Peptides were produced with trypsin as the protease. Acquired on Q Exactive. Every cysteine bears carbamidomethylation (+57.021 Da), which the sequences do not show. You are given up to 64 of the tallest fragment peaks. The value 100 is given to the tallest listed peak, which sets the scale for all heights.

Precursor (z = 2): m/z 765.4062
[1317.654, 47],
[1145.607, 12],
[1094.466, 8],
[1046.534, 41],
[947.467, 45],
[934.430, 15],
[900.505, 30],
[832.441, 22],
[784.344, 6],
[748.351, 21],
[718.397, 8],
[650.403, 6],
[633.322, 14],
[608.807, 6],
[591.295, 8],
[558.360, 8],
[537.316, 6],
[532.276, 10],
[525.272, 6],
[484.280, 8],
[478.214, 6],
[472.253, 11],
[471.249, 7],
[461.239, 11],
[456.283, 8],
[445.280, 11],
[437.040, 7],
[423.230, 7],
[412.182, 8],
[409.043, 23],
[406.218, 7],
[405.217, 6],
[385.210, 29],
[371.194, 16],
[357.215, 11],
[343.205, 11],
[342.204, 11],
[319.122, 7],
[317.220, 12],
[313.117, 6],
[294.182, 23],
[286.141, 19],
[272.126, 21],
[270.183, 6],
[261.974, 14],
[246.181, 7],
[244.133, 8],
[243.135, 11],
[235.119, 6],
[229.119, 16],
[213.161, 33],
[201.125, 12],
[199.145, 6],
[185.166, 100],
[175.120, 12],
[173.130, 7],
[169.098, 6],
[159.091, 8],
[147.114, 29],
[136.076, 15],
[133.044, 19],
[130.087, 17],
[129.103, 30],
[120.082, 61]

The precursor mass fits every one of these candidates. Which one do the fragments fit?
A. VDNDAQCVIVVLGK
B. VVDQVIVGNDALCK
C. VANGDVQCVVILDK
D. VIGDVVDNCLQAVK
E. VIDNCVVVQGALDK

Candidate D: VIGDVVDNCLQAVK.

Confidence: near certain
Fragment ions: 147.114 = y1, 246.181 = y2, 317.220 = y3, 445.280 = y4, 558.360 = y5, 718.397 = y6, 832.441 = y7, 947.467 = y8, 1046.534 = y9, 1145.607 = y10, 1317.654 = y12, 213.161 = b2, 270.183 = b3, 385.210 = b4, 484.280 = b5, 129.103 = y1-H2O, 130.087 = y1-NH3, 185.166 = a2, 357.215 = a4, 456.283 = a5, 199.145 = internal-VV, 272.126 = internal-GDV, 286.141 = internal-IGD, 371.194 = internal-GDVV, 133.044 = imm. C(cam)